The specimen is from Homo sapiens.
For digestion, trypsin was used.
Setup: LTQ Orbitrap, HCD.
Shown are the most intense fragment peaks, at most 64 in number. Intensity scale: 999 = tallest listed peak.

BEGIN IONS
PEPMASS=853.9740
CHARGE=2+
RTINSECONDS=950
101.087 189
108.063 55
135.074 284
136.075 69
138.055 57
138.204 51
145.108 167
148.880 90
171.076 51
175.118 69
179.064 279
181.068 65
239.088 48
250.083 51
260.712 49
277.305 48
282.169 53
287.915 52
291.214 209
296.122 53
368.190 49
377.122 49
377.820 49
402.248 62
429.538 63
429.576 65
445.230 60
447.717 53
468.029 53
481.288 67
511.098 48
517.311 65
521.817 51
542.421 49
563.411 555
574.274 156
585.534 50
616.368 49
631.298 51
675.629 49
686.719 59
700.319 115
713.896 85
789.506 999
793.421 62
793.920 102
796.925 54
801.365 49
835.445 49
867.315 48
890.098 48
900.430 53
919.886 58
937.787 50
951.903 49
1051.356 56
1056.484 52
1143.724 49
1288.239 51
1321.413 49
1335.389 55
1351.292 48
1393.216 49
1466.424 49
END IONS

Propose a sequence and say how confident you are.
#1 [+144.1021]-HYEGSTVPEK[+144.1021]K[+144.1021] (99%)

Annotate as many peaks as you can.
789.506 is y(4)+, 563.411 is y(2)+, 291.214 is y(1)+, 145.108 is whole tag, 574.274 is b(3)+, 700.319 is b(5)-H2O+, 136.075 is Y immonium, 445.230 is b(2)+, 900.430 is b(7)-H2O+, 282.169 is b(1)+, 631.298 is b(4)+, 801.365 is b(6)-H2O+

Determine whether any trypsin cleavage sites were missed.
1, after K10.

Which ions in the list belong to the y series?
y1, y2 and y4.